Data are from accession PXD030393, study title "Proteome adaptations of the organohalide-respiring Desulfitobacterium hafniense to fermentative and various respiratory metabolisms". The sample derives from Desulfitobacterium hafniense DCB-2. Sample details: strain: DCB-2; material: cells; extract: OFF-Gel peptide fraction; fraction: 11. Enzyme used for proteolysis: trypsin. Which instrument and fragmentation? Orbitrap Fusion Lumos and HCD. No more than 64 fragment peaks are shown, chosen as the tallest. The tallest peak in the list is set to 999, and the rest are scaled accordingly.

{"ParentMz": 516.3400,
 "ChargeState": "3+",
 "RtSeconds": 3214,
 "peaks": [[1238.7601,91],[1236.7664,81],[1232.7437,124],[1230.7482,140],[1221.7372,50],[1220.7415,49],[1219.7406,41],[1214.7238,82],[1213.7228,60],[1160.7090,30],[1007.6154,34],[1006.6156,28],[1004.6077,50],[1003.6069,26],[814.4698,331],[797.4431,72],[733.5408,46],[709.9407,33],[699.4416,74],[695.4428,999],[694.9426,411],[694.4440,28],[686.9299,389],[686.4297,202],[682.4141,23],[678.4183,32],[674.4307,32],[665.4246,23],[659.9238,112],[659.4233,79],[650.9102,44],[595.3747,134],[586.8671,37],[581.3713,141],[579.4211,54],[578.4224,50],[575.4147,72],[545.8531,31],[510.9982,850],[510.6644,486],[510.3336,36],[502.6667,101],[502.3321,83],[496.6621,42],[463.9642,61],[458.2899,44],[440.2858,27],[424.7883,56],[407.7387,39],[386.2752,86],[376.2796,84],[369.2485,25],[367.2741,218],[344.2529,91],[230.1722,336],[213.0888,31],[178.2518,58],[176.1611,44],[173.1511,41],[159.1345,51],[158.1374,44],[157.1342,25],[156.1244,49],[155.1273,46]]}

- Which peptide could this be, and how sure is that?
  [TMT6plex]-RALEDK[TMT6plex]K[TMT6plex]
Posterior probability: 0.95

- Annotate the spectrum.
  * 376.2796 = y1+
* 733.5408 = y2+
* 367.2741 = y2++
* 424.7883 = y3++
* 545.8531 = y5++
* 581.3713 = y6++
* 386.2752 = b1+
* 699.4416 = b4+
* 814.4698 = b5+
* 407.7387 = b5++
* 440.2858 = b2-NH3+
* 682.4141 = b4-NH3+
* 797.4431 = b5-NH3+
* 510.3336 = parent-H2O+++
* 510.6644 = parent-NH3+++
* 230.1722 = cleaved tag
* 510.9982 = parent-NH3+++ 13C

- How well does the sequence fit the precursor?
  Calculation gives m/z 516.3343, hence an error of +11.0 ppm.

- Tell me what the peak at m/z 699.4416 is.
  m/z 699.4416, ion b4+, the first 4 residues (RALE), charge 1+.